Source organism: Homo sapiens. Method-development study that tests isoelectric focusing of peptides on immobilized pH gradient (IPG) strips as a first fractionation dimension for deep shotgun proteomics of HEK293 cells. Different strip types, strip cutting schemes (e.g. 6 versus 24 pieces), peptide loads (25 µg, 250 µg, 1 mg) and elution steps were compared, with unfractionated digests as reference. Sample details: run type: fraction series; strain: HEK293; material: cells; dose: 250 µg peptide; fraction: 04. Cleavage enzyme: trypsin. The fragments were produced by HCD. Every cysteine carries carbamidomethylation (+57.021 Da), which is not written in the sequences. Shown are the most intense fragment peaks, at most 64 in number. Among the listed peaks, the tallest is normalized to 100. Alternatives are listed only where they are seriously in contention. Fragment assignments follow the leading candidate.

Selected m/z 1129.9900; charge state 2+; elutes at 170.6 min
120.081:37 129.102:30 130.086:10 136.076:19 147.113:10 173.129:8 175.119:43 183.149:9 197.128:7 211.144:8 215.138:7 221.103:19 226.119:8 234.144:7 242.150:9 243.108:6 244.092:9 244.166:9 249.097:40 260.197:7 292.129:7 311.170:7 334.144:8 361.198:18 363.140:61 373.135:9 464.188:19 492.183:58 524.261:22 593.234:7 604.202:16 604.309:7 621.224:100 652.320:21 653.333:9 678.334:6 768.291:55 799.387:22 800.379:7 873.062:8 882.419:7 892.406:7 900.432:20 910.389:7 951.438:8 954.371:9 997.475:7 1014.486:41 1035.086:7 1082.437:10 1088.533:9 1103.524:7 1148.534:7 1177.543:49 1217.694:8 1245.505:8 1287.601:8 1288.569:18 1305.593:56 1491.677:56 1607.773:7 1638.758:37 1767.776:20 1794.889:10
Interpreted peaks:
- y1+, 175.12
- y2+, 361.20
- y3+, 524.26
- y4+, 652.32
- y5+, 799.39
- y6+, 900.43
- y7+, 1014.49
- y8+, 1177.54
- y9+, 1305.59
- y10+, 1491.68
- y11+, 1638.76
- y12+, 1767.78
- b2+, 249.10
- b3+, 363.14
- b4+, 492.18
- b5+, 621.22
- b6+, 768.29
- b7+, 954.37
- b8+, 1082.44
- b9+, 1245.51
- y6-H2O+, 882.42
- y9-H2O+, 1287.60
- y9-NH3+, 1288.57
- b5-NH3+, 604.20
- a2+, 221.10
- a4+, 464.19
- a5+, 593.23
- NE internal, 244.09
- QY internal, 292.13
- NEE internal, 373.14
- imm F, 120.08
- imm Y, 136.08
ID: (pyro)-QHNEEFWQYNTFQYWR, 90%
Modifications: cyclisation to pyroglutamate on the N-terminus
Formula: C107H131N27O29
Monoisotopic mass: 2257.9606 Da
Backbone bonds with an ion: 14 of 15
Source protein: Uncharacterized protein C9orf40 (C9orf40, Q8IXQ3)
Position in protein: 142-157
Residues whose order the peaks leave open: Q1-H2